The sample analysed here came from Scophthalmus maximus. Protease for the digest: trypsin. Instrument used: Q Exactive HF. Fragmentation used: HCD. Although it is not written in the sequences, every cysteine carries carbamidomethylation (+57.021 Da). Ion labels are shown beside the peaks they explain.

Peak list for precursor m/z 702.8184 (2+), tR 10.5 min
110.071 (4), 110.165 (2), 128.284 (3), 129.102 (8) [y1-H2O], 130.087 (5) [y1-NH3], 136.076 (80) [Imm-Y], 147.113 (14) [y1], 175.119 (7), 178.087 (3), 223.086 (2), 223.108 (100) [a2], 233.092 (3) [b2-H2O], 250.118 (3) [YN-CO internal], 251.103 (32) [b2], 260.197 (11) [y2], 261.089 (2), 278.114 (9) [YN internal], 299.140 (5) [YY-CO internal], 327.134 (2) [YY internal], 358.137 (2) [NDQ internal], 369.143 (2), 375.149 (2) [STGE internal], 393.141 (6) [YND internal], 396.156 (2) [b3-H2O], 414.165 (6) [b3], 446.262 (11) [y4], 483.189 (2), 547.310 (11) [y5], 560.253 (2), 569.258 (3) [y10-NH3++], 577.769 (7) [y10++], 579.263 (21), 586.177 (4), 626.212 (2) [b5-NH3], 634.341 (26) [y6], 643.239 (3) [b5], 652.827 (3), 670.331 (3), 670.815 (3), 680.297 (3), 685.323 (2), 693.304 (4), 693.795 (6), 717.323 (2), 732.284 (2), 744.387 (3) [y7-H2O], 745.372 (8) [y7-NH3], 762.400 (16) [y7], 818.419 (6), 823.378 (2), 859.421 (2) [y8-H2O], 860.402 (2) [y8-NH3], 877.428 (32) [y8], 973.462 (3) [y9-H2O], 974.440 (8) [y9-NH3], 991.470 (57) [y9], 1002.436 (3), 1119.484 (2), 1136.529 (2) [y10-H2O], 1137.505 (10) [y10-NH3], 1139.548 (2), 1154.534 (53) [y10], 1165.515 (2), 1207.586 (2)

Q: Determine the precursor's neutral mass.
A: 1403.622 Da, obtained as 2 × (m/z − 1.00728).

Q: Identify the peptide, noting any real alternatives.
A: SYYNDQSTGEIK
Certainty: confident, 99%
Alternative assignments: none found